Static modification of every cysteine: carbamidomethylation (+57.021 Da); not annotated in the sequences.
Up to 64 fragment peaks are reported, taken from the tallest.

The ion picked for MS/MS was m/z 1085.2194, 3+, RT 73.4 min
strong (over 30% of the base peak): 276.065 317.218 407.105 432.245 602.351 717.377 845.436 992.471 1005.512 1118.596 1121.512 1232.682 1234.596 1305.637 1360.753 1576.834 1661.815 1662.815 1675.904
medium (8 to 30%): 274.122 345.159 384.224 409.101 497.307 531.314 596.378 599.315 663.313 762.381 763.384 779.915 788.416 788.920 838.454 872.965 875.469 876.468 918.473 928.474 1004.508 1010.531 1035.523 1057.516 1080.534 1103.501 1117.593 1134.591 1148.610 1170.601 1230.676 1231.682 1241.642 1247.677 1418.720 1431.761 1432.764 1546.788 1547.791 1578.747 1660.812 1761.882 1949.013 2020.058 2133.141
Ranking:
- VIGGGIVGTHAGDLISEVCLAIEM(+15.99)GADAVDIGK, 0.99
Modifications: oxidation on M24
Molecular formula: C139H233N37O48S2
Calculated monoisotopic mass: 3252.6370 Da
Precursor error: -0.2 ppm
Share of listed intensity explained: 65%
From protein: Dihydrolipoyl dehydrogenase (pdhL, Q0KBV8)
Location: 530-562
Observed mass: 3252.636 Da
Order not fixed by the main ion series: V1-G5, G8-D13, S16-E17, I31-K33
Peak assignments:
1121.512  y11
432.245  y4
1234.596  y12
845.436  y9
1360.753  b15
1305.637  y13
992.471  y10
1675.904  b18
317.218  y3
602.351  y6
717.377  y7
1576.834  b17
1247.677  b14
1057.516  y11-CH4SO
1578.747  y15
345.159  internal CLA
1103.501  y11-H2O
788.920  b17^2
1418.720  y14
2020.058  b21
531.314  y5
1170.601  y12-CH4SO
384.224  b5
1241.642  y13-CH4SO
779.915  b17-H2O^2
497.307  b6
2133.141  b22
1134.591  b13
918.473  b19^2
1949.013  b20
788.416  y8
928.474  y10-CH4SO
596.378  b7
838.454  b18^2
274.122  internal CL
1010.531  b21^2

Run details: Sample from Cupriavidus necator H16. The sample: strain: H16 (DSM 428); genome: GCA_000009285.2; material: whole cells; setting: chemostat steady state; medium: minimal medium, ammonium limitation (fructose carbon source); dilution rate: 0.25 per hour. The digestion used trypsin. Acquisition details: instrument Q Exactive HF, fragmentation HCD.